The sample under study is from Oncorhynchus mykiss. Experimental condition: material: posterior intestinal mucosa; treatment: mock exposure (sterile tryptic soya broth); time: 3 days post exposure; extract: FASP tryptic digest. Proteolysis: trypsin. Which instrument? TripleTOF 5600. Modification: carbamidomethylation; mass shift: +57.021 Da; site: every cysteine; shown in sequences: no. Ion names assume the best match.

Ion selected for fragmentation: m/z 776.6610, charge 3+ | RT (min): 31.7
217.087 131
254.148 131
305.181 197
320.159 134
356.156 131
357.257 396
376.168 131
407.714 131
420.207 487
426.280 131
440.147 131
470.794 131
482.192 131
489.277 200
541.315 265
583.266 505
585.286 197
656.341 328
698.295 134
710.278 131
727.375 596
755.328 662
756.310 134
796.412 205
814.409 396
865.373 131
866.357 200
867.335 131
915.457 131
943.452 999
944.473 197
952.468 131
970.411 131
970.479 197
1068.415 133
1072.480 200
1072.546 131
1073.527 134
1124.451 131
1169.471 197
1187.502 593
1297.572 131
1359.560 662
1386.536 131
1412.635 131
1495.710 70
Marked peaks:
m/z 305.181: y3
m/z 426.280: b4
m/z 541.315: b5
m/z 656.341: b6
m/z 727.375: b7
m/z 814.409: b8
m/z 407.714: b8++
m/z 943.452: b9
m/z 1072.480: b10
m/z 1187.502: b11
m/z 1359.560: b13
m/z 865.373: y8-NH3
m/z 1124.451: y11-NH3
m/z 320.159: b6-NH3++
m/z 915.457: a9
Proposed sequence: RGVIDDASEEDGDSQGDYNGTK
Estimated confidence: good, 90%
Runners-up: none found
Modifications: none | Chemical formula: C92H142N28O43 | Calculated mass: 2326.9786 Da | Precursor mass error: -7.5 ppm | Intensity explained: 46% | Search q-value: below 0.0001 | Residues the ladder does not order: R1-I4, G12-D13, S14-N19, G20-K22